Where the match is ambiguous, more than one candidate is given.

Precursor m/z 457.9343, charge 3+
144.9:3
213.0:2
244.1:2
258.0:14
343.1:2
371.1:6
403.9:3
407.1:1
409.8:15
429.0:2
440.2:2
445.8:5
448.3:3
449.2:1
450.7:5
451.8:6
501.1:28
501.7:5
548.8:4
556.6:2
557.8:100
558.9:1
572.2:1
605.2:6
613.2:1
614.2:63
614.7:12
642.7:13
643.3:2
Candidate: SGLLTSLKDNVPK
ID confidence: 99%
Molecular formula: C60H106N16O20
Calculated mass: 1370.7769 Da
Precursor error: +3.0 ppm
Share of listed intensity explained: 85%
Backbone bonds with an ion: 8 of 12
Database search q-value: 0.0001
Protein: Apolipoprotein B-100 (APOB, P04114)
Location: 4064-4076
Species: Homo sapiens
Order not fixed by the main ion series: S6-K8, D9-N10, P12-K13
Fragment annotation: 557.8 = y10^2; 614.2 = y11^2; 501.1 = y9^2; 409.8 = y11^3; 258.0 = b3; 642.7 = y12^2; 371.1 = b4; 451.8 = precursor-H2O^3; 450.7 = y8^2; 548.8 = y10-H2O^2; 144.9 = b2; 440.2 = y4-NH3; 343.1 = y3; 244.1 = y2; 572.2 = y5

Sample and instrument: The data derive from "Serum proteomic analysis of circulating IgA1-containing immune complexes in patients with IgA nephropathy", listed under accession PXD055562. Material from Homo sapiens was analysed. Enzymatic digestion was performed using trypsin. Measurements were performed with LTQ Orbitrap Velos as the instrument. Fragments were measured at unit resolution, so match them within 0.5 m/z.